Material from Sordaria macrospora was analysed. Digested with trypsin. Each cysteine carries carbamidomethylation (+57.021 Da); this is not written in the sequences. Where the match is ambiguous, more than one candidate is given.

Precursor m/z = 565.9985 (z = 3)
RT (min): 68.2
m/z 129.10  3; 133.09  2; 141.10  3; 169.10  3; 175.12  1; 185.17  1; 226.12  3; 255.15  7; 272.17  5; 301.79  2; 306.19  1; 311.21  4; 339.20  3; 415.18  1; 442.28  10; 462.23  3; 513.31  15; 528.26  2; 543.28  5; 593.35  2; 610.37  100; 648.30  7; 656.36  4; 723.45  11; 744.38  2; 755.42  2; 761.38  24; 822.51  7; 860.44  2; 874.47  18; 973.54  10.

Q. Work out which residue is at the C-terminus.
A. Arginine (R)

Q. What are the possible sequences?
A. AFKDADIIVIPAGIPR
Confidence in the match: very high, 99%
Also possible: n/a

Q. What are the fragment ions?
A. 141.10 int(PA-CO), 169.10 int(PA), 175.12 y1, 226.12 int(PAG), 255.15 y2-NH3, 272.17 y2, 339.20 int(IPAG), 415.18 int(DADI), 442.28 y4, 462.23 b4, 513.31 y5, 610.37 y6, 648.30 b6, 723.45 y7, 761.38 b7, 822.51 y8, 874.47 b8, 973.54 b9